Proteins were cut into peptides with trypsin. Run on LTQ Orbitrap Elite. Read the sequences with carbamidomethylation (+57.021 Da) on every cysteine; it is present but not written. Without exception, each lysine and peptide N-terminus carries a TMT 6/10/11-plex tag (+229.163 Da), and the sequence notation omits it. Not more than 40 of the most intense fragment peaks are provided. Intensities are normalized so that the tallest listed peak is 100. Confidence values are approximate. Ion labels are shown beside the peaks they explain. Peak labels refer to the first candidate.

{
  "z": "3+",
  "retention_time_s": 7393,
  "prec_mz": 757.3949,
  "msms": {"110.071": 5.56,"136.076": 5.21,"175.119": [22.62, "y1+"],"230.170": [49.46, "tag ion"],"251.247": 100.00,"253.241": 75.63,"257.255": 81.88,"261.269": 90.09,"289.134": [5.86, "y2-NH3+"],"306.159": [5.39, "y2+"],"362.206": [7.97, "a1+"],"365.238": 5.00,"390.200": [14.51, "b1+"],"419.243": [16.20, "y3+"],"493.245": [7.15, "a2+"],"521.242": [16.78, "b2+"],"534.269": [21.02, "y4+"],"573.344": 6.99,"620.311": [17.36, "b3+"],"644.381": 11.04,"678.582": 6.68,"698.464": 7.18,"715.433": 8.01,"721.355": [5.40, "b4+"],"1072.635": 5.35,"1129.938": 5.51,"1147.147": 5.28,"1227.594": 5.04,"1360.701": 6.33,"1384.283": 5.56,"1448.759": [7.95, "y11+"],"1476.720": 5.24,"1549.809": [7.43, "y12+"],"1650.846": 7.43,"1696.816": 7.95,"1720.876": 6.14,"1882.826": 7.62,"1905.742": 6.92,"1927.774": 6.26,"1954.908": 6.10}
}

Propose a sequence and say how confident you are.
1. CMVTTGGTNLKDDIMR: confident, 99%

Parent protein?
RNA helicase (MGAL_10B063379, A0A126Q9D7), residues 155 to 170.

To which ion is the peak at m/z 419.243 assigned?
Ion y3+ is the peak at m/z 419.243: the last 3 residues (IMR), charge 1+.

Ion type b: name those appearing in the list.
b1, b2, b3 and b4.